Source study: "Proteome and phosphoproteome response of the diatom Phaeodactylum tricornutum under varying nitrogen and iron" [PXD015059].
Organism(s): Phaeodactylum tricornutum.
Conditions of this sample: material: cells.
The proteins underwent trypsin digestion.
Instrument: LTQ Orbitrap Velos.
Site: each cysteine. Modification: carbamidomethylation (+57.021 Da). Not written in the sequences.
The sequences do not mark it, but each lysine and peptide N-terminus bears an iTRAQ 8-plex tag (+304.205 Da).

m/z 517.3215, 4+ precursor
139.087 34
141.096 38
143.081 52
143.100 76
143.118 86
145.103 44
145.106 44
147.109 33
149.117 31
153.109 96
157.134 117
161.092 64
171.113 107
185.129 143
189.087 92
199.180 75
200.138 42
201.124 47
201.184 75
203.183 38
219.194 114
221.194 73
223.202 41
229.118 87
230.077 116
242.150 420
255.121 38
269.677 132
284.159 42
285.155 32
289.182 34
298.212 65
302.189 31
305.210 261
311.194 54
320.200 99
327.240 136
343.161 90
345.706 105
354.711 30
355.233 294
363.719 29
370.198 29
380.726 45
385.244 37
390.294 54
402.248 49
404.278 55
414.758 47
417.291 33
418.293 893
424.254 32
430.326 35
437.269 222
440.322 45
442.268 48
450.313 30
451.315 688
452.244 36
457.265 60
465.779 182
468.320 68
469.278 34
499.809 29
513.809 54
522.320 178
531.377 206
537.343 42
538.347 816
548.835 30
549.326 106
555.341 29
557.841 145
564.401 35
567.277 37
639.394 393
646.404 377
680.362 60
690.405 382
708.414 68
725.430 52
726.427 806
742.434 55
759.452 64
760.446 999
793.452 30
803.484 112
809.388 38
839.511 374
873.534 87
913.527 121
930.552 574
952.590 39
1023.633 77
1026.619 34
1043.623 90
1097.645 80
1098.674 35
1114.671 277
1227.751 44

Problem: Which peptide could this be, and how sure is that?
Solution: ILDNLGIAIISTSK
Confidence: 99%
Competing matches: n/a

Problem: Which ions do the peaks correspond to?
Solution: b4 760.446 | b1 418.293 | y2 538.347 | y4 726.427 | y1 451.315 | b6 930.552 | internal GIA 242.150 | y3 639.394 | b3 646.404 | y5 839.511 | internal LGIA 355.233 | b8 1114.671 | cleaved tag 305.210 | b2 531.377 | internal IA 185.129 | y2^2 269.677 | b6-NH3 913.527 | internal IA-CO 157.134 | internal DN 230.077 | internal LG 171.113 | y3^2 320.200 | internal ST 189.087 | b7 1043.623 | internal LDN 343.161 | b5 873.534 | internal LD 229.118 | internal LG-CO 143.118 | b8-NH3 1097.645 | y7 1023.633 | y4-H2O 708.414 | internal IAI 298.212 | internal ST-CO 161.092 | b4-H2O 742.434 | y3-H2O^2 311.194 | a1 390.294 | internal IS 201.124 | b9 1227.751 | y6 952.590 | internal AIIS 385.244 | b7-NH3 1026.619 | internal NLG 285.155 | y4-H2O^2 354.711 | y4^2 363.719

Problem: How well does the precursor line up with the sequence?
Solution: The calculated m/z comes out at 517.3225, for an error of -1.9 ppm.

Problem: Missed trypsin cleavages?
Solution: No site was missed.

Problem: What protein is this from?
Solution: Small ribosomal subunit protein uS8c (rps8, A0T0J2), residues 97 to 110.